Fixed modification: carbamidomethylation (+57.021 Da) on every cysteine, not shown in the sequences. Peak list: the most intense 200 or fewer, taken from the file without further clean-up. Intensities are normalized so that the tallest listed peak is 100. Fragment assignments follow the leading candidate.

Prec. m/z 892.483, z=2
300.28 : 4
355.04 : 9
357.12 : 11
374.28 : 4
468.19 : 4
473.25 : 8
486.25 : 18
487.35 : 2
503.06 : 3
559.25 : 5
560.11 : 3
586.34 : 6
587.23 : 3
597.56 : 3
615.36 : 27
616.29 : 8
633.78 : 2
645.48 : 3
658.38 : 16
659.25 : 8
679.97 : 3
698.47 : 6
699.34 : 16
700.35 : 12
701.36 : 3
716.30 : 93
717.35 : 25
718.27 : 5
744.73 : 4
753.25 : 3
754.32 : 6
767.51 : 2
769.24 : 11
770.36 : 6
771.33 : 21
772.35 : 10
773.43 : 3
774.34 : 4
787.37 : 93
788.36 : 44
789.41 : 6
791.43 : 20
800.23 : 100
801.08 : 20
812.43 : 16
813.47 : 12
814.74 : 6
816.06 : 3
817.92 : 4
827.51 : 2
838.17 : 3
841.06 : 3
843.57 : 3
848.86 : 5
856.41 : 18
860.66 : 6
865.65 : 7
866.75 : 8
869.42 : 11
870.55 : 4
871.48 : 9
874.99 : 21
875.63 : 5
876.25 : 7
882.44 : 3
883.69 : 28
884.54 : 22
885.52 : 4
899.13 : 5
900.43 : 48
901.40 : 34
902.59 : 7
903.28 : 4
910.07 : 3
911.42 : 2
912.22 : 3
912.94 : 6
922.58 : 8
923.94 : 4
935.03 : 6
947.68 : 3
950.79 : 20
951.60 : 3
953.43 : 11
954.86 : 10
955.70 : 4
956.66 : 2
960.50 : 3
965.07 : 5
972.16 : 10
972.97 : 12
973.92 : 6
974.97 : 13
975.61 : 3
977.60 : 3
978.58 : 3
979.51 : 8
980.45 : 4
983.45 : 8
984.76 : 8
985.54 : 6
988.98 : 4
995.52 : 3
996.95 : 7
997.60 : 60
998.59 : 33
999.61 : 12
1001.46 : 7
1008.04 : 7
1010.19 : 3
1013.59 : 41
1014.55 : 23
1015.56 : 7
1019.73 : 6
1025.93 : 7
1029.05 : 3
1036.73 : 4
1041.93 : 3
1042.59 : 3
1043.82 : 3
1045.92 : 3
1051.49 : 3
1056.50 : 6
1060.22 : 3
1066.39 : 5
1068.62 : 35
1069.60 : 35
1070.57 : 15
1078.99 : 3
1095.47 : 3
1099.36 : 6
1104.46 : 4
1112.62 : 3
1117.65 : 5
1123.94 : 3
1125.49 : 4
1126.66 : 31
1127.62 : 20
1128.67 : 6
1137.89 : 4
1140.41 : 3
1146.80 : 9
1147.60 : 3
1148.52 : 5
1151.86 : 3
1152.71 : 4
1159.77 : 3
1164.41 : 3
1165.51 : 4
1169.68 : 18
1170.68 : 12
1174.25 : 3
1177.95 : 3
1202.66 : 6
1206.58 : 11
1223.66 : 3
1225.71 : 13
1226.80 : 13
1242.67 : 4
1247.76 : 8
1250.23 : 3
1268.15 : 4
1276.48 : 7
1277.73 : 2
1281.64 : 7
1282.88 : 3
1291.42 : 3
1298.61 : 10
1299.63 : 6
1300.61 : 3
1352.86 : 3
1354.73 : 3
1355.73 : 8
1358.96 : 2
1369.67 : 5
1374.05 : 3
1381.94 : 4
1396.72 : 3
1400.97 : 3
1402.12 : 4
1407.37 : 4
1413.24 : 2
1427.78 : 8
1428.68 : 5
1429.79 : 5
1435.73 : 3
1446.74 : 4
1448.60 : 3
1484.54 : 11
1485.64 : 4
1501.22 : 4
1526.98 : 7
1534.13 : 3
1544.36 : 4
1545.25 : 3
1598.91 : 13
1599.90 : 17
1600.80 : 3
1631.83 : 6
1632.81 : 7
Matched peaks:
300.28  y2
357.12  y3
486.25  y4
487.35  y4 13C
559.25  b5
615.36  y5
616.29  y5 13C
658.38  b6
659.25  b6 13C
699.34  y6-NH3
716.30  y6
717.35  y6 13C
754.32  b7-NH3
771.33  b7
772.35  b7 13C
787.37  y7
788.36  y7 13C
800.23  y14^2+
882.44  y8-H2O
883.69  p-H2O^2+
900.43  y8
901.40  y8 13C
995.52  y9-H2O
997.60  b9
998.59  b9 13C
1013.59  y9
1014.55  y9 13C
1068.62  b10
1126.66  y10
1127.62  y10 13C
1169.68  b11
1170.68  b11 13C
1225.71  y11
1281.64  b12-NH3
1298.61  b12
1299.63  b12 13C
1354.73  y12
1427.78  b13
1428.68  b13 13C
1598.91  y14
1631.83  b15
1632.81  b15 13C
Call: GQPFEVLLIATEEGFK[Label:13C(6)] (confidence 99%)
Mods: a heavy SILAC label on K16
Elemental formula: C77[13C]6H128N18O25
Backbone bonds with an ion: 13 of 15
Protein match: Galectin-7 (Lgals7, O54974)
Location: 84-99
Observed mass: 1782.951 Da

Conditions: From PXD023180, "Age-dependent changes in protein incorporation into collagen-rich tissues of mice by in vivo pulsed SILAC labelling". Taxon: Mus musculus. Sample conditions: treatment: pulsed SILAC heavy lysine diet. Proteins were digested with trypsin. MS/MS fragmentation: CID. Fragment masses are of low resolution, good to about 0.5 m/z.